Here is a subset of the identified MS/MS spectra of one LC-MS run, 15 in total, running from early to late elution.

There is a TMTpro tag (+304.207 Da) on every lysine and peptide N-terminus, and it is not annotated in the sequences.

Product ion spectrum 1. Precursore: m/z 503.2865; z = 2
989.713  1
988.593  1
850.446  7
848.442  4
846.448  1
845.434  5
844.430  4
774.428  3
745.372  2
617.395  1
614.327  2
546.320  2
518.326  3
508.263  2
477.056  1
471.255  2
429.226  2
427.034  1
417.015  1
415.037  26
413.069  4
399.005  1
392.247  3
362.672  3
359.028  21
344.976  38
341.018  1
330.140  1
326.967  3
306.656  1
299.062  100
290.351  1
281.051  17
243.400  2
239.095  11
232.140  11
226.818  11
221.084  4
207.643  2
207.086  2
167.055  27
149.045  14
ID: SPGLDGR
Assignment confidence: 0.85
Modified residues: only the fixed ones
Precursor error: +0.9 ppm
Matched intensity: 7%
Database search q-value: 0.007
Labelled peaks: 232.140 y2, 614.327 y6, 392.247 b1, 546.320 b3, 774.428 b5, 330.140 y3-17, 518.326 a3

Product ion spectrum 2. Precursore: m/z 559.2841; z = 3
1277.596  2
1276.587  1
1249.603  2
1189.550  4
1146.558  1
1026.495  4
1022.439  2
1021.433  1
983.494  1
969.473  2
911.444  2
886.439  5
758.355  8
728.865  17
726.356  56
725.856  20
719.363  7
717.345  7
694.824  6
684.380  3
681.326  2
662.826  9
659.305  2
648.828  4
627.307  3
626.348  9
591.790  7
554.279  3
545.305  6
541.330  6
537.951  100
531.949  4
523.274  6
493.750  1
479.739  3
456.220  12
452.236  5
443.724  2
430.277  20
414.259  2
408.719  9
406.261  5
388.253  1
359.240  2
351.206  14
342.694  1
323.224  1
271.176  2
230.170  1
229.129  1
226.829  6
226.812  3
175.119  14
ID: TYGM[Oxidation]SDRDAALR
Assignment confidence: 0.99
Modified residues: oxidation on M4
Precursor error: -0.9 ppm
Matched intensity: 51%
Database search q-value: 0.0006
Labelled peaks: 175.119 y1, 359.240 y3, 430.277 y4, 545.305 y5, 351.206 y6(2+), 408.719 y7(2+), 452.236 y8(2+), 406.261 b1, 626.348 b3, 659.305 b9(2+), 694.824 b10(2+), 271.176 y2-17, 684.380 y6-17, 342.694 y6-17(2+), 886.439 y8-17, 443.724 y8-17(2+), 911.444 b6-64, 541.330 a2, 537.951 precursor-64(3+)

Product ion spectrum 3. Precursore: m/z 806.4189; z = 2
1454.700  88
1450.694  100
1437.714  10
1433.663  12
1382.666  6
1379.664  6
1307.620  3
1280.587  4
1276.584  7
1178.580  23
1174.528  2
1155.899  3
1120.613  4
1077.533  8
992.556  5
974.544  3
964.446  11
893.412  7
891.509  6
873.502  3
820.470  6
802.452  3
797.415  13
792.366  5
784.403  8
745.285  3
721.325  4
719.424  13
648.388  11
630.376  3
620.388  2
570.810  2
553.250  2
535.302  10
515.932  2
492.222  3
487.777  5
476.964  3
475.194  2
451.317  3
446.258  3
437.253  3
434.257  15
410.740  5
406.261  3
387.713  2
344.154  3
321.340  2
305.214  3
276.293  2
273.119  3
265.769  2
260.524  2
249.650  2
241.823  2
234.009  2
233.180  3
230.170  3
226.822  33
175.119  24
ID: ETIATATQMADR
Assignment confidence: 0.99
Modified residues: only the fixed ones
Precursor error: -1.6 ppm
Matched intensity: 39%
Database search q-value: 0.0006
Labelled peaks: 175.119 y1, 492.222 y4, 721.325 y6, 792.366 y7, 893.412 y8, 964.446 y9, 1077.533 y10, 1178.580 y11, 434.257 b1, 535.302 b2, 648.388 b3, 719.424 b4, 820.470 b5, 891.509 b6, 992.556 b7, 1120.613 b8, 1437.714 b11, 273.119 y2-17, 344.154 y3-17, 475.194 y4-17, 630.376 b3-18, 873.502 b6-18, 974.544 b7-18, 406.261 a1, 620.388 a3, 797.415 precursor-18(2+), 305.214 intact tag

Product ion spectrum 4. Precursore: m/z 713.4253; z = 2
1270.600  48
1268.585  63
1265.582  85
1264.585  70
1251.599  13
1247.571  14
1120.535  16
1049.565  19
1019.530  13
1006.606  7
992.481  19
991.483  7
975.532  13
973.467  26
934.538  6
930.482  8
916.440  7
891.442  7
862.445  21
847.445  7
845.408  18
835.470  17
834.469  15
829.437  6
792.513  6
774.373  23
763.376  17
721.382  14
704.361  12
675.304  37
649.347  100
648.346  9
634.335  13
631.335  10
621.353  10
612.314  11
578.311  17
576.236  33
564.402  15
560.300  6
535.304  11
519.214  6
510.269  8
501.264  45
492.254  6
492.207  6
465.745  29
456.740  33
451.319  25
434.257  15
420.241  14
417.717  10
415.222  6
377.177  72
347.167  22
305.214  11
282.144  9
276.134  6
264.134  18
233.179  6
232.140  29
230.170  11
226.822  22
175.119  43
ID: DVDEVLK
Assignment confidence: 0.90
Modified residues: only the fixed ones
Precursor error: -0.8 ppm
Matched intensity: 11%
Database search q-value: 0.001
Labelled peaks: 451.319 y1, 564.402 y2, 792.513 y4, 1006.606 y6, 420.241 b1, 634.335 b3, 763.376 b4, 862.445 b5, 975.532 b6, 305.214 intact tag
Probably mixed in: ETWLVDSDR (2+), giving 175.119 y1, 377.177 y3, 492.207 y4, 535.304 b2, 704.361 y6, 721.382 b3, 834.469 b4, 991.483 y8

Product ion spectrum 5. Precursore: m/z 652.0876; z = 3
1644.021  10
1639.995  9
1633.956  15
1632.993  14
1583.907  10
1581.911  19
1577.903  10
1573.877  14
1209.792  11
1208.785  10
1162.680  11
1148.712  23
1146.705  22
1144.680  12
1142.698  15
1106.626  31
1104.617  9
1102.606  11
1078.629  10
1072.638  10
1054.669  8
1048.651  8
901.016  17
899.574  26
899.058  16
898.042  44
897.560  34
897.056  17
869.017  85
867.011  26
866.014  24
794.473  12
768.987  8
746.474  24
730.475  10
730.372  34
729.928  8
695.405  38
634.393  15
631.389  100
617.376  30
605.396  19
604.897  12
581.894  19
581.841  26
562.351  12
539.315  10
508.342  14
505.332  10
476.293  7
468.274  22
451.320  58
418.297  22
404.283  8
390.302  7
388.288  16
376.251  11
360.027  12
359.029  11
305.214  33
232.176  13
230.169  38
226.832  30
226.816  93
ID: LSIQPVEKK
Assignment confidence: 0.90
Modified residues: only the fixed ones
Precursor error: -1.8 ppm
Matched intensity: 14%
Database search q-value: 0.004
Labelled peaks: 451.320 y1, 1208.785 y5, 604.897 y5(2+), 768.987 y8(2+), 418.297 b1, 505.332 b2, 746.474 b4, 390.302 a1, 305.214 intact tag, 1209.792 y5 isotope

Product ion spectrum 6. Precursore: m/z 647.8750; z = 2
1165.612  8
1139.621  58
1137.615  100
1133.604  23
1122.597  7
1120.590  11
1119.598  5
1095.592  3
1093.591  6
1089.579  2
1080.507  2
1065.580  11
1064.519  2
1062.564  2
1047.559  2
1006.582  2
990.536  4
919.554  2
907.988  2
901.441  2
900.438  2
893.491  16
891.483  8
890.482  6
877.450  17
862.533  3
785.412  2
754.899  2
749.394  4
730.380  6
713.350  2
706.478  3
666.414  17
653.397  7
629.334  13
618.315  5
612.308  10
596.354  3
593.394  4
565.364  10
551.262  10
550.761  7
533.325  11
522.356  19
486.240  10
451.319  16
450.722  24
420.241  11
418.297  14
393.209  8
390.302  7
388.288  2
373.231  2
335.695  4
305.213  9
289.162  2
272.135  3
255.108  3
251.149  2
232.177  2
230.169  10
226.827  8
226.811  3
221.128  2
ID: LFTPVGSNR
Assignment confidence: 0.99
Modified residues: only the fixed ones
Precursor error: -0.9 ppm
Matched intensity: 20%
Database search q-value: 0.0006
Labelled peaks: 289.162 y2, 629.334 y6, 730.380 y7, 877.450 y8, 418.297 b1, 565.364 b2, 666.414 b3, 862.533 b5, 919.554 b6, 1006.582 b7, 272.135 y2-17, 612.308 y6-17, 713.350 y7-17, 390.302 a1, 305.213 intact tag
Probably mixed in: SLDEVRDDIAAK (3+), giving 451.319 y1, 522.356 y2, 593.394 y3, 706.478 y4, 749.394 b4, 1119.598 b7

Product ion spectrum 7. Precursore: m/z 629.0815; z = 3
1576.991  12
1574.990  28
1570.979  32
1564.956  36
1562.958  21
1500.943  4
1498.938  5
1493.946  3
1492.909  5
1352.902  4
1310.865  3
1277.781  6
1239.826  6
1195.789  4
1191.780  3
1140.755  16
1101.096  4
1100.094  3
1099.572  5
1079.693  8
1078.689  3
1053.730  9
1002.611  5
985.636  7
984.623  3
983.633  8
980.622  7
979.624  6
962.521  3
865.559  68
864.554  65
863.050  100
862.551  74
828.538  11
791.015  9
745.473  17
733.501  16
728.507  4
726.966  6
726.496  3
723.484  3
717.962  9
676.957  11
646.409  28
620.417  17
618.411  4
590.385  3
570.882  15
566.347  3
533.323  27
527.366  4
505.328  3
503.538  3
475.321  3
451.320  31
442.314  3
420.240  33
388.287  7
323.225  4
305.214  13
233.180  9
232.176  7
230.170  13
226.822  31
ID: DIIVSGLKK
Assignment confidence: 0.99
Modified residues: only the fixed ones
Precursor error: -0.2 ppm
Matched intensity: 30%
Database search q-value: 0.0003
Labelled peaks: 451.320 y1, 442.314 y2(2+), 1053.730 y4, 527.366 y4(2+), 1140.755 y5, 570.882 y5(2+), 1239.826 y6, 620.417 y6(2+), 1352.902 y7, 676.957 y7(2+), 733.501 y8(2+), 420.240 b1, 533.323 b2, 646.409 b3, 745.473 b4, 1002.611 b7, 717.962 b8(2+), 505.328 a2, 618.411 a3, 305.214 intact tag

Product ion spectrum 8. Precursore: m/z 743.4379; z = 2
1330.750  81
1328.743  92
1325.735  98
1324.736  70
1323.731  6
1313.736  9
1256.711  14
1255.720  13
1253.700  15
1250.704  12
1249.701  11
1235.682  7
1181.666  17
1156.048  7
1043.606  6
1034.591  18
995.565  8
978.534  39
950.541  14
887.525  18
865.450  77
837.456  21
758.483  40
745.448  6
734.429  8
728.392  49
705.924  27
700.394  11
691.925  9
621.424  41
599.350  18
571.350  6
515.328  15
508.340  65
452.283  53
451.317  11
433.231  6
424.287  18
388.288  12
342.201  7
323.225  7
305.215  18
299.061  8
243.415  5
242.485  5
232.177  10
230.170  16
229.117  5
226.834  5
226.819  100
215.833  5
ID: FFEHLKG
Assignment confidence: 0.99
Modified residues: only the fixed ones
Precursor error: -1.6 ppm
Matched intensity: 44%
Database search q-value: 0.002
Labelled peaks: 508.340 y2, 621.424 y3, 758.483 y4, 887.525 y5, 1034.591 y6, 452.283 b1, 599.350 b2, 728.392 b3, 865.450 b4, 433.231 b4(2+), 978.534 b5, 705.924 b6(2+), 424.287 a1, 571.350 a2, 700.394 a3, 837.456 a4, 950.541 a5, 734.429 precursor-18(2+), 305.215 intact tag

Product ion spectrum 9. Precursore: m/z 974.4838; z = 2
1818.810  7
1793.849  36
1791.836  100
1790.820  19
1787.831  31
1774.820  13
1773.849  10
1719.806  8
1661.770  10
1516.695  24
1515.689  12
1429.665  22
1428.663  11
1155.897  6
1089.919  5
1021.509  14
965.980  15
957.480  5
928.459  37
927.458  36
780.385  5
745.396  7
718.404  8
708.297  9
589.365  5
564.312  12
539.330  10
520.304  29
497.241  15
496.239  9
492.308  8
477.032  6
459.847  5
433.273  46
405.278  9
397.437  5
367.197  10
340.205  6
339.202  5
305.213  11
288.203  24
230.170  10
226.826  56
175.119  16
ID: QSPTSTDFSEFELR
Assignment confidence: 0.99
Modified residues: only the fixed ones
Precursor error: -0.8 ppm
Matched intensity: 39%
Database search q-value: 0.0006
Labelled peaks: 175.119 y1, 288.203 y2, 564.312 y4, 780.385 y6, 927.458 y7, 1428.663 y12, 1515.689 y13, 433.273 b1, 520.304 b2, 718.404 b4, 1021.509 b7, 1773.849 b13, 405.278 a1, 492.308 a2, 589.365 a3, 305.213 intact tag, 928.459 y7 isotope

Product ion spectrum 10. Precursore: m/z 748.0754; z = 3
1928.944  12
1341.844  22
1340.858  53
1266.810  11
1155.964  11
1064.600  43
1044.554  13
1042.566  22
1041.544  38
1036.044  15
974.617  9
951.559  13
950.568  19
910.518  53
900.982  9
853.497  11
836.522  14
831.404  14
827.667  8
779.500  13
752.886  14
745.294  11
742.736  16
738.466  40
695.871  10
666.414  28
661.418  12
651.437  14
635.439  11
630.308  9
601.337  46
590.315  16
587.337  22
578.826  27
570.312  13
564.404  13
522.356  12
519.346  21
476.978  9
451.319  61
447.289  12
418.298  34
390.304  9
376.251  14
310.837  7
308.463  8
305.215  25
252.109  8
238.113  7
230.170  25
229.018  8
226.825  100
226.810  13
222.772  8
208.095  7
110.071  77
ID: ITFLGNNHMGDSSLK
Assignment confidence: 0.99
Modified residues: only the fixed ones
Precursor error: -1.3 ppm
Matched intensity: 48%
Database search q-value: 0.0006
Labelled peaks: 451.319 y1, 564.404 y2, 651.437 y3, 738.466 y4, 853.497 y5, 910.518 y6, 418.298 b1, 519.346 b2, 666.414 b3, 779.500 b4, 836.522 b5, 950.568 b6, 1064.600 b7, 601.337 b8(2+), 752.886 b11(2+), 831.404 b13-17(2+), 390.304 a1, 252.109 internal NH, 110.071 Imm-H, 305.215 intact tag

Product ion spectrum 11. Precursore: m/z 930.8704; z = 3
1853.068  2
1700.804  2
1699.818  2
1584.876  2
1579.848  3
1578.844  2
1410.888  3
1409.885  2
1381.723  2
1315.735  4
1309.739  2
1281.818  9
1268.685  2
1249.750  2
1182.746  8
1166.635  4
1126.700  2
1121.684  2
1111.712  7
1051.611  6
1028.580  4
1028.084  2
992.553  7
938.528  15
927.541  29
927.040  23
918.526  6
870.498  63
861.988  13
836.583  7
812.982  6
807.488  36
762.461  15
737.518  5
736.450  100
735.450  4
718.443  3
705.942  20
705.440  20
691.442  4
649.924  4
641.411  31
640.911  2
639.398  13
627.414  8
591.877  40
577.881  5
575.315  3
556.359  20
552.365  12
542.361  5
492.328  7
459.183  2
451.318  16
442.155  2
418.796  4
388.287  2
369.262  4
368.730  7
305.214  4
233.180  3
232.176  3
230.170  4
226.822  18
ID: KVFQAVQNTDLMAPSTK
Assignment confidence: 0.99
Modified residues: only the fixed ones
Precursor error: -1.3 ppm
Matched intensity: 87%
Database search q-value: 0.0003
Labelled peaks: 451.318 y1, 552.365 y2, 639.398 y3, 736.450 y4, 368.730 y4(2+), 807.488 y5, 938.528 y6, 1051.611 y7, 1166.635 y8, 1381.723 y10, 737.518 b1, 369.262 b1(2+), 836.583 b2, 418.796 b2(2+), 492.328 b3(2+), 1111.712 b4, 556.359 b4(2+), 1182.746 b5, 591.877 b5(2+), 1281.818 b6, 641.411 b6(2+), 1409.885 b7, 705.440 b7(2+), 762.461 b8(2+), 812.982 b9(2+), 870.498 b10(2+), 1853.068 b11, 927.040 b11(2+), 992.553 b12(2+), 1028.084 b13(2+), 718.443 y4-18, 575.315 y8-17(2+), 861.988 b10-17(2+), 918.526 b11-17(2+), 459.183 internal QNTD, 305.214 intact tag, 705.942 b7(2+) isotope, 927.541 b11(2+) isotope, 1028.580 b13(2+) isotope, 1410.888 b7 isotope

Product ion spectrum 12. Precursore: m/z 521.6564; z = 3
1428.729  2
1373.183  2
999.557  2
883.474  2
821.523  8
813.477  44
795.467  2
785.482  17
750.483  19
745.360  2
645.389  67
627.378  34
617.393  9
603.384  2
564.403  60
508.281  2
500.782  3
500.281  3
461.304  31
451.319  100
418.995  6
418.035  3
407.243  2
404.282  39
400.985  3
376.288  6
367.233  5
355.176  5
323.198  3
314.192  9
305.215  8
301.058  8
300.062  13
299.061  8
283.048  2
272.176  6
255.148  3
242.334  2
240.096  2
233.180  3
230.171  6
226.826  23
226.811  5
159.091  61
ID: VGPSPAWLK
Assignment confidence: 0.99
Modified residues: only the fixed ones
Precursor error: -0.2 ppm
Matched intensity: 80%
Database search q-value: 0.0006
Labelled peaks: 451.319 y1, 564.403 y2, 750.483 y3, 821.523 y4, 404.282 b1, 461.304 b2, 645.389 b4, 813.477 b6, 999.557 b7, 367.233 y3-17(2+), 627.378 b4-18, 795.467 b6-18, 376.288 a1, 617.393 a4, 785.482 a6, 355.176 internal PAW, 159.091 Imm-W, 305.215 intact tag

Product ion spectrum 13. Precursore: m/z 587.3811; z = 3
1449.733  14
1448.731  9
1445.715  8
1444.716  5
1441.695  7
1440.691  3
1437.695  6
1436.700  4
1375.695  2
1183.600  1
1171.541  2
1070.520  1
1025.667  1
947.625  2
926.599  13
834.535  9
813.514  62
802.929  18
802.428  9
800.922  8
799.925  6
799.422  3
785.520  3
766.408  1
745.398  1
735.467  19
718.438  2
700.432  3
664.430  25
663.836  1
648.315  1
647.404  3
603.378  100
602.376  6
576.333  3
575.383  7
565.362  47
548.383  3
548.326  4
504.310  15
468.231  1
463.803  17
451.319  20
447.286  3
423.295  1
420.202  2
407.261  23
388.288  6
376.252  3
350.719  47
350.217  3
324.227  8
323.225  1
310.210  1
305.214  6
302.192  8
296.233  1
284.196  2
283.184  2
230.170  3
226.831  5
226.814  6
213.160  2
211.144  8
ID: AAGVPIIVAVNK
Assignment confidence: 0.99
Modified residues: only the fixed ones
Precursor error: -0.1 ppm
Matched intensity: 59%
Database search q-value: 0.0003
Labelled peaks: 451.319 y1, 565.362 y2, 283.184 y2(2+), 664.430 y3, 735.467 y4, 834.535 y5, 947.625 y6, 376.252 b1, 447.286 b2, 504.310 b3, 603.378 b4, 700.432 b5, 813.514 b6, 926.599 b7, 1025.667 b8, 647.404 y3-17, 718.438 y4-17, 575.383 a4, 785.520 a6, 211.144 internal PI, 213.160 internal IV, 284.196 internal IVA, 310.210 internal VPI, 324.227 internal PII, 423.295 internal VPII, 305.214 intact tag

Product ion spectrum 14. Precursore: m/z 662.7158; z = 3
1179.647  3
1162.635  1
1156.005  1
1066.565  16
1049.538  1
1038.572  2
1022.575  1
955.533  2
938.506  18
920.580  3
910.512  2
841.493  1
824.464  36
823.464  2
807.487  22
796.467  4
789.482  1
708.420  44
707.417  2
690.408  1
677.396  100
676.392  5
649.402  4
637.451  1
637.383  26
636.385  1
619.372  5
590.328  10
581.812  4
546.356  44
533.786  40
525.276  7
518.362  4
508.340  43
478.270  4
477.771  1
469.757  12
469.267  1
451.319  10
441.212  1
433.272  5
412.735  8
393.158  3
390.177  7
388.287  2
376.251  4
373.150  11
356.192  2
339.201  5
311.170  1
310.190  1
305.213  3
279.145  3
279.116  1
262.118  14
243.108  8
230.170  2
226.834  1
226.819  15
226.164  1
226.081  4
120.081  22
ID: AGLMFNQLVAEGK
Assignment confidence: 0.99
Modified residues: only the fixed ones
Precursor error: -0.5 ppm
Matched intensity: 75%
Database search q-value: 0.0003
Labelled peaks: 451.319 y1, 226.164 y1(2+), 508.340 y2, 637.383 y3, 708.420 y4, 807.487 y5, 920.580 y6, 376.251 b1, 433.272 b2, 546.356 b3, 677.396 b4, 824.464 b5, 938.506 b6, 1066.565 b7, 1179.647 b8, 619.372 y3-18, 310.190 y3-18(2+), 690.408 y4-18, 789.482 y5-18, 1049.538 b7-17, 518.362 a3, 649.402 a4, 796.467 a5, 910.512 a6, 1038.572 a7, 243.108 internal NQ, 262.118 internal FN, 279.116 internal MF, 356.192 internal NQL, 390.177 internal FNQ, 393.158 internal MFN, 120.081 Imm-F, 305.213 intact tag

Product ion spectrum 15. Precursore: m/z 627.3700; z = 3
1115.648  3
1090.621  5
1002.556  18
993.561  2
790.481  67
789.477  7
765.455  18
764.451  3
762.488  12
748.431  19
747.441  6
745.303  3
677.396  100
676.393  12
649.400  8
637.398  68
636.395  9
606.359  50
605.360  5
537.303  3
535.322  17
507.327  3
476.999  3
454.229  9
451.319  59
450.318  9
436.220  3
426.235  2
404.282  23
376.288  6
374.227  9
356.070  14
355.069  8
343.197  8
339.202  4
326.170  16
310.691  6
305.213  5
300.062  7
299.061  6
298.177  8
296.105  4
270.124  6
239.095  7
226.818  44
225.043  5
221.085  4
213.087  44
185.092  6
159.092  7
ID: VMAALPDIQWK
Assignment confidence: 0.99
Modified residues: only the fixed ones
Precursor error: -0.3 ppm
Matched intensity: 75%
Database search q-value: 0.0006
Labelled peaks: 451.319 y1, 637.398 y2, 765.455 y3, 993.561 y5, 1090.621 y6, 404.282 b1, 535.322 b2, 606.359 b3, 677.396 b4, 790.481 b5, 1002.556 b7, 1115.648 b8, 310.691 y2-17(2+), 747.441 y3-18, 748.431 y3-17, 537.303 y6-17(2+), 376.288 a1, 507.327 a2, 649.400 a4, 762.488 a5, 185.092 internal PD-28, 213.087 internal PD, 326.170 internal LPD, 454.229 internal PDIQ, 159.092 Imm-W, 305.213 intact tag

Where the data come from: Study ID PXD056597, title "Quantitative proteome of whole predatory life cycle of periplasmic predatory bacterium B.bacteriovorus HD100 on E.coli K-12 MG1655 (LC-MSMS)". The specimen is from Bdellovibrio bacteriovorus HD100. The sample: strain: HD100 and K-12 MG1655; material: cell pellet; genotype: wild type; medium: Ca/HEPES buffer. The protein sample was treated with trypsin for digestion. Instrument used: Orbitrap Fusion Lumos.